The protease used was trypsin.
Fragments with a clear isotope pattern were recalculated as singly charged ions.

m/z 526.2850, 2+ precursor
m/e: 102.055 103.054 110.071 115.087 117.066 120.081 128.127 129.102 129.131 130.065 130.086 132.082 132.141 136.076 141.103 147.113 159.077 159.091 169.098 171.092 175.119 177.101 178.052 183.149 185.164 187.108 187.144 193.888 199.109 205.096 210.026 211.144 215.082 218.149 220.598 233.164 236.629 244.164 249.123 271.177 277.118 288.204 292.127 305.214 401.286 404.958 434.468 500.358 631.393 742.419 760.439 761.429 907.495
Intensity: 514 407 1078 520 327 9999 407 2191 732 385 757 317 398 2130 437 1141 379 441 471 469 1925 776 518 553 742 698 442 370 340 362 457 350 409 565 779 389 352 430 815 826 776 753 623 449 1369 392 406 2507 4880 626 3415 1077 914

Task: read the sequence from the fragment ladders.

Precursor m/z 526.2850 at 2+ works out to 1050.555 Da neutral mass.

The y ions, taken from the C-terminus, build up from water plus a proton (19.018):
y1 175.119: +156.101 = R
y2 288.204: +113.085 = L/I
y3 401.286: +113.082 = L/I
y4 500.358: +99.072 = V
y5 631.393: +131.035 = M
y6 760.439: +129.046 = E
y7 907.495: +147.056 = F
Beyond the last y ion, up to the whole peptide (MH+): 144.07 = perhaps G + S (order unknown)

These steps get as far as (144.07 Da)FEMVLLR, leaving the gaps open. Leu and Ile weigh the same, so both are written L.

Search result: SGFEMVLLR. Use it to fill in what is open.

SG accounts for the 144.07 gap (calc. 144.053).
The peptide's calculated mass is 1050.553 Da.

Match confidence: very strong
Matched peaks: Imm-E = 102.055; a2 = 117.066; Imm-F = 120.081; y1 = 175.119; GF-CO internal = 177.101; GF internal = 205.096; FE-CO internal = 249.123; y2-NH3 = 271.177; FE internal = 277.118; y2 = 288.204; b3 = 292.127; y3 = 401.286; y4 = 500.358; y5 = 631.393; y6-H2O = 742.419; y6 = 760.439; y7 = 907.495